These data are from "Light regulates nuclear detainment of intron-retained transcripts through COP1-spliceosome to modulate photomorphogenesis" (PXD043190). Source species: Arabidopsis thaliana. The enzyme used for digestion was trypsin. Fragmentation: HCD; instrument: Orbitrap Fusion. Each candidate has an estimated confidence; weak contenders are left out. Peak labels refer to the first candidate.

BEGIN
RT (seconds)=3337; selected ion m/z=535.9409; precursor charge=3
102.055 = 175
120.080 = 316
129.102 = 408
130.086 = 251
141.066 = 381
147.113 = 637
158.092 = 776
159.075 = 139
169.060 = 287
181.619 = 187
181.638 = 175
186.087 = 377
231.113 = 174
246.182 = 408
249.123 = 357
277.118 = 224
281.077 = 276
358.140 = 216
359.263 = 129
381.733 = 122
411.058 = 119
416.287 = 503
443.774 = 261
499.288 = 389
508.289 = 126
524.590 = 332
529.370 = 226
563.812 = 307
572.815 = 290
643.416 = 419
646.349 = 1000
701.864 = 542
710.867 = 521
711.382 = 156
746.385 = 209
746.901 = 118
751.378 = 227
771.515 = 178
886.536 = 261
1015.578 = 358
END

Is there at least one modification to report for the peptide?
No, nothing to report.

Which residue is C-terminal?
Residue: lysine (K).

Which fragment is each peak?
m/z 102.06: Imm-E
m/z 120.08: Imm-F
m/z 129.10: y1-H2O
m/z 130.09: y1-NH3
m/z 147.11: y1
m/z 158.09: a2
m/z 169.06: b2-NH3
m/z 186.09: b2
m/z 246.18: y2
m/z 249.12: internal EF-CO
m/z 277.12: internal EF
m/z 359.26: y3
m/z 416.29: y4
m/z 443.77: y8++
m/z 499.29: y9-H2O++
m/z 508.29: y9++
m/z 529.37: y5
m/z 563.81: y10-H2O++
m/z 572.82: y10++
m/z 643.42: y6
m/z 646.35: y11++
m/z 701.86: y12-H2O++
m/z 710.87: y12++
m/z 746.39: y13++
m/z 771.52: y7
m/z 886.54: y8
m/z 1015.58: y9

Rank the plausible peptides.
NAEFEEDKNLGLVK (99%)

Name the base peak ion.
Peak m/z 646.349 -> y11++: the last 11 residues (FEEDKNLGLVK), charge 2+.

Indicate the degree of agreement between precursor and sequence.
The m/z should be 535.9421 in theory, so the error is -2.3 ppm.